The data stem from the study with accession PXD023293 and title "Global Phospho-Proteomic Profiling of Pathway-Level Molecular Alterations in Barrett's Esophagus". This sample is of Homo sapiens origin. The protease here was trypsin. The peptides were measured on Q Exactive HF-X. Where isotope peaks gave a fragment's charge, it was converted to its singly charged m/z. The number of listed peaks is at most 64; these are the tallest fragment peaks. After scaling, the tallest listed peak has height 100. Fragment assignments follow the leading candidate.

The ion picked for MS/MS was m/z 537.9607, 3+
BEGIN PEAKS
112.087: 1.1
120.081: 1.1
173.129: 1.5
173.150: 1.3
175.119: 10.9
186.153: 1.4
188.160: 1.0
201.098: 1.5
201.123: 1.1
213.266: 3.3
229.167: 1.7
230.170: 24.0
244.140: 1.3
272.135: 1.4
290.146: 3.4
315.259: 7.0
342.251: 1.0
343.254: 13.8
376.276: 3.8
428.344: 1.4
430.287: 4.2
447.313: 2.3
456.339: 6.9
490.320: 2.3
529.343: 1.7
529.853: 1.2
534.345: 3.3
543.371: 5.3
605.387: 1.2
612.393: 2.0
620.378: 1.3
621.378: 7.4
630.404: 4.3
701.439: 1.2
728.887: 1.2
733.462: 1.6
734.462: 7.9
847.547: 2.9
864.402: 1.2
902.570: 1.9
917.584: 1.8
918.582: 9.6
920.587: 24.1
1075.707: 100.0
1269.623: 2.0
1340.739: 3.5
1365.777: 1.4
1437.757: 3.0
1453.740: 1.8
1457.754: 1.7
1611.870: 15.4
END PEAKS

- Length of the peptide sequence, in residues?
  Residue count: 13.

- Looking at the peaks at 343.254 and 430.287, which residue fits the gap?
  That is a gap of 87.033, so it matches serine (S) (residue mass 87.032).

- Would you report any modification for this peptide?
  Yes, it is modified: a TMT 6/10/11-plex tag on the N-terminus and deamidation on N12.

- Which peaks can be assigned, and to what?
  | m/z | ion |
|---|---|
| 175.119 | y1 +R |
| 290.146 | y2 +N[Deamidated] |
| 1269.623 | y12 |
| 343.254 | b1 +[TMT6plex]-I |
| 430.287 | b2 +S |
| 543.371 | b3 +I |
| 630.404 | b4 +S |
| 1437.757 | b12 |
| 272.135 | y2-H2O |
| 864.402 | y8-NH3 |
| 612.393 | b4-H2O |
| 315.259 | a1 |
| 1611.870 | parent |
| 112.087 | R-NH3 immonium |
| 120.081 | F immonium |
| 230.170 | tag ion |

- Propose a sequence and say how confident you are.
  [TMT6plex]-ISISTSGGSFRN[Deamidated]R
Reliability: 0.98